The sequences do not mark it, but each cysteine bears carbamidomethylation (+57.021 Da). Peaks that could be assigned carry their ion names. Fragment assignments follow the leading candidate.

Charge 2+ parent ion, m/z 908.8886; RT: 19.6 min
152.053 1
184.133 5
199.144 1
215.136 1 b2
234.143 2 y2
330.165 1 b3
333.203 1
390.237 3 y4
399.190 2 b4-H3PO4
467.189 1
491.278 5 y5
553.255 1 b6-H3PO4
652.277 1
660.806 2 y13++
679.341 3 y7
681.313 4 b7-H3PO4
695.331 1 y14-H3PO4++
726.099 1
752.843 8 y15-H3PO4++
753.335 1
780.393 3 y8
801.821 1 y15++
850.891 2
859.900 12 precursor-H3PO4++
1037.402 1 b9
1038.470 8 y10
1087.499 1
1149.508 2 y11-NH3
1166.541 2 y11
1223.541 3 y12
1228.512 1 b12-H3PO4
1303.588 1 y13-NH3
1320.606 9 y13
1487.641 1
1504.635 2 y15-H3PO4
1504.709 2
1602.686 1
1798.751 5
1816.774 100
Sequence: TIDS[Phospho]PGQEETGMTGVSK
Chance of being right: 0.99
Could also be: nothing close
Formula: C70H118N19O33PS
Theoretical neutral mass: 1815.7598 Da
Error: +1.6 ppm
Matched intensity: 38%
Residues the ladder does not order: T1-I2, G11-M12, G14-V15, S16-K17

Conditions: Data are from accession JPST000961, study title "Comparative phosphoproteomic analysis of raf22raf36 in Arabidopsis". Sampled organism(s): Arabidopsis thaliana. The study examines how the Raf-like kinases Raf36 and Raf22, which act downstream of SnRK2 kinases, shape abscisic acid (ABA) signalling in Arabidopsis. Phosphoproteomes of wild-type and raf22raf36-1 double mutant plants were compared to find proteins phosphorylated downstream of these kinases. The sample was digested using trypsin. The mass spectrometer was TripleTOF 5600.